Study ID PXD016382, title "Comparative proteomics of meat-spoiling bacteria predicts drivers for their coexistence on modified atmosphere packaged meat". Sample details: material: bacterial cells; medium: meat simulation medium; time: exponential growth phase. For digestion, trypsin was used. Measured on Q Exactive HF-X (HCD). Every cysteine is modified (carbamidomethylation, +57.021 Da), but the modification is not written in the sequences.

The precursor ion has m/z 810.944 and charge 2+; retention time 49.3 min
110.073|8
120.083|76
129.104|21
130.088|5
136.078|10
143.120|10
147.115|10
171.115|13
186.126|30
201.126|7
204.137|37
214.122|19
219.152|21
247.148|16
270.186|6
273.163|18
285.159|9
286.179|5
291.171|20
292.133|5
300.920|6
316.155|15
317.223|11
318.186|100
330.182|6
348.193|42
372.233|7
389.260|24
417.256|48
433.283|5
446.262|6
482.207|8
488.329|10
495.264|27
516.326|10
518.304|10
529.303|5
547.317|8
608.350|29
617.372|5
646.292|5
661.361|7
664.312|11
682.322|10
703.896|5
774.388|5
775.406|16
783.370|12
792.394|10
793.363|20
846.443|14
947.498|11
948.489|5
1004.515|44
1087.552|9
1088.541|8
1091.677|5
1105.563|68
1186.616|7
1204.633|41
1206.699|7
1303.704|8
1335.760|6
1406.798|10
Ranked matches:
1. GLFVVTGTANNTEIGK (prob. 0.99)
PTMs: none
Theoretical neutral mass: 1619.8519 Da
Share of listed intensity explained: 66%
Measured neutral mass: 1619.873 Da
Peak assignments: 120.083 (F immonium) | 129.104 (y1-H2O) | 130.088 (y1-NH3) | 143.120 (a2) | 147.115 (y1) | 171.115 (b2) | 186.126 (y2-H2O) | 201.126 (internal VT) | 204.137 (y2) | 219.152 (internal FV-CO) | 247.148 (internal FV) | 317.223 (y3) | 318.186 (b3) | 389.260 (a4) | 417.256 (b4) | 446.262 (y4) | 488.329 (a5) | 516.326 (b5) | 529.303 (y5-H2O) | 547.317 (y5) | 617.372 (b6) | 661.361 (y6) | 775.406 (y7) | 846.443 (y8) | 947.498 (y9) | 1004.515 (y10) | 1087.552 (y11-H2O) | 1088.541 (y11-NH3) | 1105.563 (y11) | 1186.616 (y12-H2O) | 1204.633 (y12) | 1303.704 (y13)